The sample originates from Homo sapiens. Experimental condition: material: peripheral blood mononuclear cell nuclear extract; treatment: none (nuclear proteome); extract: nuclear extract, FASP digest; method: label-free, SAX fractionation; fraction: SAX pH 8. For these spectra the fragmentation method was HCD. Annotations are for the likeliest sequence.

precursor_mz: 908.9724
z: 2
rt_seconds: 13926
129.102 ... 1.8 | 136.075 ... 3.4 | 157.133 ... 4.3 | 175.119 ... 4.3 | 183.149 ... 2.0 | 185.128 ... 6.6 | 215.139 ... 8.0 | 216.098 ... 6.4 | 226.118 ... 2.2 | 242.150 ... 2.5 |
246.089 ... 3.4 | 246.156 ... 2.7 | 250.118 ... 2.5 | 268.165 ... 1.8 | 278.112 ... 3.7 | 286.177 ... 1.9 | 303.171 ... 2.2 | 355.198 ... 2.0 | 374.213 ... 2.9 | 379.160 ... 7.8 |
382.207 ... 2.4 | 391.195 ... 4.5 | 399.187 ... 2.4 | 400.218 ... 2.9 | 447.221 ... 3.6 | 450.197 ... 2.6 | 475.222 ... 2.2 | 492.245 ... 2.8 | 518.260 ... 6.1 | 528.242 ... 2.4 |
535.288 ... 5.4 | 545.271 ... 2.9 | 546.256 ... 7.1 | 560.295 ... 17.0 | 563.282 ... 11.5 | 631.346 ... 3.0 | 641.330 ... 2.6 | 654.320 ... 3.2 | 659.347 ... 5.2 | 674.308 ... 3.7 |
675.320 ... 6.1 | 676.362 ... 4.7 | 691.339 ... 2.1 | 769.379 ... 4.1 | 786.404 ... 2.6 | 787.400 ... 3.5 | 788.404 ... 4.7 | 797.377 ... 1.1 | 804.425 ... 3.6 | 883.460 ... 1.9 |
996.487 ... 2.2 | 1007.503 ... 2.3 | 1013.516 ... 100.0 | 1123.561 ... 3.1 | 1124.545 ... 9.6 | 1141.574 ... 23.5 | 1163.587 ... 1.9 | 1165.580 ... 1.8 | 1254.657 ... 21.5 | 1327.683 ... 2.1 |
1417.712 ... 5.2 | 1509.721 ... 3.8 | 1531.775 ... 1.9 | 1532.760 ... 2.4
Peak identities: 136.08 imm(Y); 157.13 a2; 175.12 y1; 185.13 b2; 215.14 internal-LT; 216.10 internal-TN; 226.12 internal-QP; 242.15 internal-LQ; 246.16 y2; 250.12 internal-NY-CO; 268.17 b3-H2O; 278.11 internal-NY; 286.18 b3; 374.21 y3; 379.16 internal-TNY; 382.21 b4-H2O; 391.20 internal-NYL; 400.22 b4; 492.25 internal-LTNY; 535.29 a5; 545.27 b5-H2O; 546.26 b5-NH3; 560.30 y4; 563.28 b5; 675.32 y5; 676.36 b6; 787.40 b7-NH3; 788.40 y6; 804.43 b7; 883.46 b8-H2O; 996.49 y8-NH3; 1013.52 y8; 1123.56 y9-H2O; 1124.55 y9-NH3; 1141.57 y9; 1254.66 y10; 1417.71 y11; 1531.78 y12
Match: ALTNYLQPQLDWQAR
P(correct): 0.99
Modifications: none
Error: +1.9 ppm
Order taken from the database: A1-L2, P8-Q9